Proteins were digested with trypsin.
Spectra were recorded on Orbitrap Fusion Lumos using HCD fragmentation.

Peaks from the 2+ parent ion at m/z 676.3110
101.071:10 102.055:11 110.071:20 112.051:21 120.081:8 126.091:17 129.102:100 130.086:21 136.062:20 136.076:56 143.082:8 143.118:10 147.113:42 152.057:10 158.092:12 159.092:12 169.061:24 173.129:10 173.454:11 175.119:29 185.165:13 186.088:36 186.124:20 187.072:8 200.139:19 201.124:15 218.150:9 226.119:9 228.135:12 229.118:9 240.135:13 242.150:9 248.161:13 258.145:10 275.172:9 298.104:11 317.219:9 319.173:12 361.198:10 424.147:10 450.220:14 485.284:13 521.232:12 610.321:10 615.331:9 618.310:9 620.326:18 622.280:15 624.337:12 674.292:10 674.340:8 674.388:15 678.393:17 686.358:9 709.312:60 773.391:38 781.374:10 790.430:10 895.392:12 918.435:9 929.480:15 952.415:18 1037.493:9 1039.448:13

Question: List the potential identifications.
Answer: GQESC[+57.0215]GIAVSDTK
Reliability: 99%

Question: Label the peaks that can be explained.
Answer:
101.071,Q immonium
102.055,E immonium
129.102,y1-H2O
130.086,y1-NH3
147.113,y1
158.092,a2
169.061,b2-NH3
186.088,b2
240.135,int AVS-H2O
242.150,int GIA
248.161,y2
258.145,int AVS
298.104,b3-NH3
450.220,y4
620.326,y6
790.430,y8
1037.493,y10

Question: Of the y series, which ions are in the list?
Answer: y1, y2, y4, y6, y8 and y10.

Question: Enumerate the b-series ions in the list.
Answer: b2.